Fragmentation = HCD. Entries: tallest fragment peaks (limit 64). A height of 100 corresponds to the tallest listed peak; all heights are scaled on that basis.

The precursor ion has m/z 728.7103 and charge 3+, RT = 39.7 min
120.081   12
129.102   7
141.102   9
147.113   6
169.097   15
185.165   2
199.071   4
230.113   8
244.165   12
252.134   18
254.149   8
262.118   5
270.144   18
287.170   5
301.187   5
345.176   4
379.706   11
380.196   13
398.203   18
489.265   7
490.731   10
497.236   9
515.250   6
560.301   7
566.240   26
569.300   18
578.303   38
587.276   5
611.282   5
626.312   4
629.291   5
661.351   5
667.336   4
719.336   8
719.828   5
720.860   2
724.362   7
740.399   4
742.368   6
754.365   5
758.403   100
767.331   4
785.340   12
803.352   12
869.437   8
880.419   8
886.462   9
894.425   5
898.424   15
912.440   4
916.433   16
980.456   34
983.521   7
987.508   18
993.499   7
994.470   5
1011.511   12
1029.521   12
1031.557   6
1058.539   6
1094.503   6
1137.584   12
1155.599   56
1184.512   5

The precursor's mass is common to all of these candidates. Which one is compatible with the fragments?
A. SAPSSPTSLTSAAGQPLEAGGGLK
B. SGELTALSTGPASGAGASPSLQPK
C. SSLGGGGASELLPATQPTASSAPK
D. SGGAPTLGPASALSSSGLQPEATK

C, which is SSLGGGGASELLPATQPTASSAPK. Matched b and y ion counts: 1 for A, 2 for B, 17 for C and 1 for D.

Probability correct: 99%
Fragment assignments: [(129.102, "y1-18"), (141.102, "internal-PA-28"), (147.113, "y1"), (169.097, "internal-PA"), (230.113, "internal-TQ"), (244.165, "y2"), (270.144, "b3-18"), (345.176, "b4"), (379.706, "y8(2+)"), (398.203, "internal-PATQ"), (489.265, "y5"), (560.301, "y6"), (569.300, "y12-18(2+)"), (578.303, "y12(2+)"), (587.276, "b8"), (661.351, "y7"), (740.399, "y8-18"), (758.403, "y8"), (785.340, "b10-18"), (803.352, "b10"), (869.437, "y9-17"), (886.462, "y9"), (898.424, "b11-18"), (916.433, "b11"), (987.508, "y10"), (1011.511, "b12-18"), (1029.521, "b12"), (1058.539, "y11"), (1137.584, "y12-18"), (1155.599, "y12")]